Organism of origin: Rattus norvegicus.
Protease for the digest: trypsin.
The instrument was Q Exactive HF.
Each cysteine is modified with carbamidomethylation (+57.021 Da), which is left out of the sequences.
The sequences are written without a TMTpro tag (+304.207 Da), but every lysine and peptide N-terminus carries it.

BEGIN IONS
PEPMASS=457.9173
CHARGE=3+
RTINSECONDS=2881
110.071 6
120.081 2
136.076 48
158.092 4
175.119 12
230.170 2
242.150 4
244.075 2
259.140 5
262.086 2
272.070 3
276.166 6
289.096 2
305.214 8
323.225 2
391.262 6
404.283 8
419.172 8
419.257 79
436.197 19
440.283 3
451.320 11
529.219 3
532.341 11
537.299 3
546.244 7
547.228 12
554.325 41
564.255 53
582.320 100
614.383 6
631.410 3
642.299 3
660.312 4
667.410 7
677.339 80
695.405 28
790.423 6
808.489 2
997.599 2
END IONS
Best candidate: NYLLQCTR
Confidence: almost certain
Elemental formula: C53[13C]7H99N15[15N]2O17S
Error: -0.0 ppm
Intensity explained: 89%
Backbone bonds with an ion: 7 of 7
Order not fixed by the main ion series: none
Matched peaks: 136.076 imm(Y); 158.092 y1-NH3; 175.119 y1; 242.150 internal LQ; 244.075 internal CT-H2O; 259.140 y2-NH3; 262.086 internal CT; 276.166 y2; 289.096 internal QC; 305.214 whole tag; 391.262 a1; 419.172 y3-NH3; 419.257 b1; 436.197 y3; 546.244 y4-H2O; 547.228 y4-NH3; 554.325 a2; 564.255 y4; 582.320 b2; 660.312 y5-NH3; 667.410 a3; 677.339 y5; 695.405 b3; 790.423 y6; 808.489 b4